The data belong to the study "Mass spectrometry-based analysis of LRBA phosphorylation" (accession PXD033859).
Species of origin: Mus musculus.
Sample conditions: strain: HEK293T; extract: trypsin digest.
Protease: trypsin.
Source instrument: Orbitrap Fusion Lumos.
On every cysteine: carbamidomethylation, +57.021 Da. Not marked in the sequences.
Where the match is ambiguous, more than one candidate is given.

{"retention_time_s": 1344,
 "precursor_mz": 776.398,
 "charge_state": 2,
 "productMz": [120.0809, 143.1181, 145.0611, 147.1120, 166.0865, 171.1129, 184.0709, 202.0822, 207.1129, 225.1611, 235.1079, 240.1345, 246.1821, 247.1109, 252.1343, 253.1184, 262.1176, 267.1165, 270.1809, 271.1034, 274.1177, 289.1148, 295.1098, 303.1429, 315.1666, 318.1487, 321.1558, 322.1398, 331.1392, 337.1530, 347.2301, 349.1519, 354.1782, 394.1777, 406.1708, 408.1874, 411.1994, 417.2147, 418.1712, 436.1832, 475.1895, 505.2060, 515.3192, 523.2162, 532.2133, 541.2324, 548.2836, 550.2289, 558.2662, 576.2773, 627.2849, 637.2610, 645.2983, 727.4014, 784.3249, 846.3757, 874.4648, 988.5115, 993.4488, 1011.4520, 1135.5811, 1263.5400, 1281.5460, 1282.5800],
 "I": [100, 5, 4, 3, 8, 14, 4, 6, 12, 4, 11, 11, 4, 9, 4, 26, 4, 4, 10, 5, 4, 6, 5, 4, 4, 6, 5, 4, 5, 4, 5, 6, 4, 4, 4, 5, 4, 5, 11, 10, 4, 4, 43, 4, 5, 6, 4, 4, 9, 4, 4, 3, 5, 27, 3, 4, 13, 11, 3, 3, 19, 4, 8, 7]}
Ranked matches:
1. VAVM[Oxidation]FNFPDPATVK (very strong)
PTMs: oxidation on M4
Formula: C72H110N16O20S
Calculated monoisotopic mass: 1550.7803 Da
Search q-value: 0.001
From protein: Lipopolysaccharide-responsive and beige-like anchor protein (Lrba, Q9ESE1)
Taxon: Mus musculus
Observed mass: 1550.781 Da
Stretches of unproven order: V1-A2, P8-D9, P10-A11
What each peak is: 147.1120 = y(1) | 246.1821 = y(2) | 347.2301 = y(3) | 515.3192 = y(5) | 727.4014 = y(7) | 874.4648 = y(8) | 988.5115 = y(9) | 1135.5811 = y(10) | 171.1129 = b(2) | 270.1809 = b(3) | 417.2147 = b(4) | 143.1181 = a(2) | 247.1109 = int. VM[Oxidation] | 262.1176 = int. FN | 267.1165 = int. M[Oxidation]F-28 | 295.1098 = int. M[Oxidation]F | 318.1487 = int. AVM[Oxidation] | 394.1777 = int. VM[Oxidation]F | 120.0809 = F immonium